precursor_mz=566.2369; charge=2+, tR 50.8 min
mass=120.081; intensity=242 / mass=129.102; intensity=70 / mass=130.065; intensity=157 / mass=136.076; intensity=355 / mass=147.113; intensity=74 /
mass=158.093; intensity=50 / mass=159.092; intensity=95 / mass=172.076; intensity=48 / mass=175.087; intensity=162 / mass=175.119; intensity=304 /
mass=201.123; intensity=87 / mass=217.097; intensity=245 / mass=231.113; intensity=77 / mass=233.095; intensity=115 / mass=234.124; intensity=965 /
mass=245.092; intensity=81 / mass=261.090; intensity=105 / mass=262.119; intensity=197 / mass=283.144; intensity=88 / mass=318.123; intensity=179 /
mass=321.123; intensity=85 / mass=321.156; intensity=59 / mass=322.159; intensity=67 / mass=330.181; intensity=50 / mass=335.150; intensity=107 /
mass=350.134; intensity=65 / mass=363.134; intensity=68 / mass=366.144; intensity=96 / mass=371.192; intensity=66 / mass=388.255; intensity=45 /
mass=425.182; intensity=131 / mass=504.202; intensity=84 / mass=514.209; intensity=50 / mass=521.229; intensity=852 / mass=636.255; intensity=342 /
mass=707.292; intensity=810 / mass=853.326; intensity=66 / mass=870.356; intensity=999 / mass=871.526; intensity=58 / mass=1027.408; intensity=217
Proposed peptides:
* NFYADWC[Carbamidomethyl]R (prob. 0.99)
Modifications: carbamidomethylation on C7
Calculated mass: 1130.4604 Da
Error: -1.0 ppm
Share of listed intensity explained: 74%
Bonds covered: 6 of 7
Taxon: Homo sapiens
Observed mass: 1130.459 Da
Stretches of unproven order: N1-F2
Identified fragments:
  175.119 y(1)
  335.150 y(2)
  521.229 y(3)
  636.255 y(4)
  707.292 y(5)
  870.356 y(6)
  262.119 b(2)
  425.182 b(3)
  158.093 y(1)-NH3
  318.123 y(2)-NH3
  504.202 y(3)-NH3
  853.326 y(6)-NH3
  245.092 b(2)-NH3
  234.124 a(2)
  350.134 int. YAD
  120.081 imm(F)
  136.076 imm(Y)
  159.092 imm(W)

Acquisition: Sample source (organism): Homo sapiens. Experimental condition: clinical group: histologically normal; time: adult; material: CD4+ T cells; extract: basic reversed-phase peptide fractionation; method: basic reversed-phase fractionation, LTQ Orbitrap Elite; fraction: 08. Which fragmentation method? HCD.